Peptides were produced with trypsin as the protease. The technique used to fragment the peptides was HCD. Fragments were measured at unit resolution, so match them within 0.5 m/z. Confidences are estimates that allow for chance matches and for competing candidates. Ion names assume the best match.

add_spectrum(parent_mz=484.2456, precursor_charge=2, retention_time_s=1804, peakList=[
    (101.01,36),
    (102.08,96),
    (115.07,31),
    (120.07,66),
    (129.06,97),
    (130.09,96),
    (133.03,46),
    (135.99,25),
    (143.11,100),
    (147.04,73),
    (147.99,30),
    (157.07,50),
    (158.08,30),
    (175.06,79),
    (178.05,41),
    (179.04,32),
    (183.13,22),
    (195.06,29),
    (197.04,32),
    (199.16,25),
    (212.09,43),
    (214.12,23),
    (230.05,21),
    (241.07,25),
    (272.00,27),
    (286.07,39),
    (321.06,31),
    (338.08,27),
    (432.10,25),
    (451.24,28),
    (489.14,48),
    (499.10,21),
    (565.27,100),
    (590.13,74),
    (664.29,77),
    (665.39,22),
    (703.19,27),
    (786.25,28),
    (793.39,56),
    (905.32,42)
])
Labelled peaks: 338.08 is y2, 451.24 is y3, 565.27 is y4, 664.29 is y5, 793.39 is y6, 286.07 is b3-H2O, 499.10 is b5-H2O, 147.04 is a2, 157.07 is b2-H2O or y1-H2O, 175.06 is y1 or b2, 135.99 is imm(Y), 665.39 is y5 13C
First choice: SSEVNLYR 0.99
PTMs: none
Molecular formula: C41H66N12O15
Calculated monoisotopic mass: 966.4771 Da
Share of listed intensity explained: 33%
Backbone bonds with an ion: 5 of 7
Neutral mass: 966.477 Da
Stretches of unproven order: Y7-R8